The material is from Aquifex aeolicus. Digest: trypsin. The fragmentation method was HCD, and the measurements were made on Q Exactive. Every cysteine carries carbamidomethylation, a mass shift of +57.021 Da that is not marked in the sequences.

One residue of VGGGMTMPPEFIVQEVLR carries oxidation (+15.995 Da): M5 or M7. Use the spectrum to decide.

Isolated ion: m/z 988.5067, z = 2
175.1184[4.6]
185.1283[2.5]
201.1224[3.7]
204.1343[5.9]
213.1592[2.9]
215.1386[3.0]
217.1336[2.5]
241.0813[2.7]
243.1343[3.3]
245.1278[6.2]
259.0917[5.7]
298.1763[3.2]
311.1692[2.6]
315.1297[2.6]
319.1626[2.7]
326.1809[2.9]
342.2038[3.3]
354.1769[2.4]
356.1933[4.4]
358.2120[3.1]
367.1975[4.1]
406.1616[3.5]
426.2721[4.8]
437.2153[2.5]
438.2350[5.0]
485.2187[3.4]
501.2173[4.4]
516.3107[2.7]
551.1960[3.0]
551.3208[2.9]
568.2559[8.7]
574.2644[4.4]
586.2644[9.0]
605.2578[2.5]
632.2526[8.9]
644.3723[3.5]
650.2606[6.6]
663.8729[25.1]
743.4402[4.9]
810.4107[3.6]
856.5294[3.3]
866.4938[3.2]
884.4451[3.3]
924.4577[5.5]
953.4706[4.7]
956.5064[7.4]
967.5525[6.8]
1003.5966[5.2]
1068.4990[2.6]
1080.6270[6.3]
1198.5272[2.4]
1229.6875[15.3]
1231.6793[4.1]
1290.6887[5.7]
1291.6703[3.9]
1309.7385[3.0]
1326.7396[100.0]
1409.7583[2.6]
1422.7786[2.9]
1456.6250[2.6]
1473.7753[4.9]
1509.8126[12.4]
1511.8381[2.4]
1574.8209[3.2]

The answer is M7, corresponding to VGGGMTM(+15.99)PPEFIVQEVLR. The ion evidence from y12 at 1473.7753 and y13 at 1574.8209 matches a modified M7 and not a modification on M5.

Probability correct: 99%
Fragment ions: 1326.7396: y11, 663.8729: y11^2, 1229.6875: y10, 586.2644: b7-64, 632.2526: b7-18, 956.5064: prec-64^2, 650.2606: b7, 1003.5966: y8, 1473.7753: y12, 743.4402: y6, 175.1184: y1, 644.3723: y5, 485.2187: b6-18, 856.5294: y7, 342.2038: EVL internal, 1574.8209: y13, 213.1592: IV internal, 516.3107: y4